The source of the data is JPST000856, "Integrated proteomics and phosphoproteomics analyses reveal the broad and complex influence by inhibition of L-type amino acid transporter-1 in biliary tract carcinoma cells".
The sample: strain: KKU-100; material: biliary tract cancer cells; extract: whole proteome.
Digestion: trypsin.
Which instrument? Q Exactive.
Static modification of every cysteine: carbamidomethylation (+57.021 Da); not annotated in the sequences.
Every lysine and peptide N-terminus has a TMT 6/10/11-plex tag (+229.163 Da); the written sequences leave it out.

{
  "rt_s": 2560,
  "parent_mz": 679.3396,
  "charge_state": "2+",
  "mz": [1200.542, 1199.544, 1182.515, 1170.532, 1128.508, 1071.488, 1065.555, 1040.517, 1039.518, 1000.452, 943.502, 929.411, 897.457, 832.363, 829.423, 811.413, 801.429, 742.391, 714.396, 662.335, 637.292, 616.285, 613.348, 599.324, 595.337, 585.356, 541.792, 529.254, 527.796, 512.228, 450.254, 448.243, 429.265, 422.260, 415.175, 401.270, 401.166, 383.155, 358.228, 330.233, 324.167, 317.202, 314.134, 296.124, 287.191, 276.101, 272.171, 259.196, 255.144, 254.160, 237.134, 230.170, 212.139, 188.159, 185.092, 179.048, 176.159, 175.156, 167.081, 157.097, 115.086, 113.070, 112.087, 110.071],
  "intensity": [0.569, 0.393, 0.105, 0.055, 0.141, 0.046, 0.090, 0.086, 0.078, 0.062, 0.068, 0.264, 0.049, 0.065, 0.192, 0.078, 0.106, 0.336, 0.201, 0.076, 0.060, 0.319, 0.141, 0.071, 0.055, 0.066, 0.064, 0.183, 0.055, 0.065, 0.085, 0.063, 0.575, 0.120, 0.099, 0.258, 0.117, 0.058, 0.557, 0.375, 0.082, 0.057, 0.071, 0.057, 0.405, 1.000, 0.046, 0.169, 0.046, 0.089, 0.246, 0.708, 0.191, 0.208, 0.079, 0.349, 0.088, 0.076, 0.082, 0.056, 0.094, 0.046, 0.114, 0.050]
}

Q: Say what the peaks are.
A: 179.048 = y1 +C; 276.101 = y2 +P; 529.254 = y4 +PR; 616.285 = y5 +S; 832.363 = y7 +SE; 929.411 = y8 +P; 1000.452 = y9 +A; 1071.488 = y10 +A; 287.191 = b1 +G; 358.228 = b2 +A; 429.265 = b3 +A; 613.348 = b5 +PS; 742.391 = b6 +E; 829.423 = b7 +S; 541.792 = b9²⁺ +PR; 415.175 = y3-NH3; 512.228 = y4-NH3; 595.337 = b5-H2O; 811.413 = b7-H2O; 1065.555 = b9-NH3; 259.196 = a1; 330.233 = a2; 401.270 = a3; 585.356 = a5; 714.396 = a6; 801.429 = a7; 157.097 = internal-PS-CO; 167.081 = internal-PS-H2O; 185.092 = internal-PS; 254.160 = internal-PR; 296.124 = internal-PSE-H2O; 314.134 = internal-PSE; 401.166 = internal-PSES; 112.087 = Imm-R-NH3; 230.170 = cleaved tag

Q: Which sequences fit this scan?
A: GAAPSESPRPC
Posterior probability: 99%

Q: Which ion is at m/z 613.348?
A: The ion at m/z 613.348 is b5, corresponding to the first 5 residues (GAAPS), charge 1+.

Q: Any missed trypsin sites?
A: No missed sites.

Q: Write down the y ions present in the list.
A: y1, y2, y4, y5, y7, y8, y9 and y10.

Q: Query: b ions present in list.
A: b1, b2, b3, b5, b6, b7 and b9.